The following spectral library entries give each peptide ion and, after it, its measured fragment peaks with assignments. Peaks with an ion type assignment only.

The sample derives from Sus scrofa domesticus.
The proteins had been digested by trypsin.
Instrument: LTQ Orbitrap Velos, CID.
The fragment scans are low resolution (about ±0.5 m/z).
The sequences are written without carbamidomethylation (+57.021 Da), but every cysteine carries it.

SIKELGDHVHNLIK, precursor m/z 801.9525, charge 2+
  260.24,13 (y2)
  458.30,34 (b4)
  487.36,28 (y4)
  571.31,38 (b5)
  572.23,11 (b5+i)
  624.50,54 (y5)
  625.47,15 (y5+i)
  638.16,16 (y11(2+))
  672.61,70 (b12(2+))
  701.82,35 (y12(2+))
  706.49,18 (y6-17)
  729.08,100 (b13(2+))
  743.48,59 (b7)
  860.59,79 (y7)
  861.43,30 (y7+i)
  880.60,27 (b8)
  975.65,22 (y8)
  976.68,16 (y8+i)
  979.62,33 (b9)
  1032.59,63 (y9)
  1033.64,34 (y9+i)
  1116.66,22 (b10)
  1117.56,13 (b10+i)
  1128.67,24 (y10-17)
  1129.69,12 (y10-17+i)
  1145.58,37 (y10)
  1146.68,20 (y10+i)
  1256.75,13 (y11-18)
  1274.71,24 (y11)
  1275.72,13 (y11+i)
Probability: 99%

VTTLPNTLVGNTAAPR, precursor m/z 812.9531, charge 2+
  272.23,6 (y2)
  284.35,7 (b3-18)
  326.28,3 (y3-17)
  343.33,4 (y3)
  387.31,11 (a4)
  597.02,16 (y12-18(2+))
  606.21,33 (y12(2+))
  608.39,3 (b6-18)
  686.45,39 (y7)
  687.51,4 (y7+i)
  710.45,3 (b7-17)
  785.67,24 (y8)
  786.67,9 (y8+i)
  898.68,3 (y9)
  939.69,3 (b9)
  1192.71,6 (y12-18)
  1193.75,9 (b12-18 or y12-17)
  1210.73,100 (y12)
  1336.79,7 (b14-17)
Probability: 99%

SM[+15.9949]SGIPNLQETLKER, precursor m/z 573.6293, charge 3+
  235.15,17 (b2)
  304.25,5 (y2)
  322.09,5 (b3)
  443.20,11 (y7-18(2+))
  474.32,12 (b5-18)
  475.38,4 (b5-18+i)
  492.37,8 (b5)
  545.48,5 (y4)
  614.49,100 (y10(2+))
  671.07,7 (y11(2+))
  699.58,22 (y12(2+) or b13-18(2+))
  734.03,24 (y13-18(2+))
  743.09,92 (y13(2+))
Probability: 99%

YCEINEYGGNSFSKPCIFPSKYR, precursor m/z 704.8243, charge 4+
  324.17,45 (b2)
  453.32,30 (b3)
  553.32,14 (y4)
  566.21,27 (b4)
  584.66,65 (y9(2+))
  615.92,38 (y16(3+))
  648.48,38 (y10(2+))
  650.45,100 (y5)
  651.51,48 (y5+i)
  670.26,68 (y17(3+))
  751.39,58 (y19(3+))
  765.56,28 (y12(2+))
  797.55,22 (y6)
  809.28,66 (b6 or y13(2+))
  831.98,84 (y21(3+))
  923.22,60 (y16(2+))
  955.40,11 (b7-17)
  1004.86,33 (y17(2+))
  1126.44,21 (y19(2+))
Probability: 99%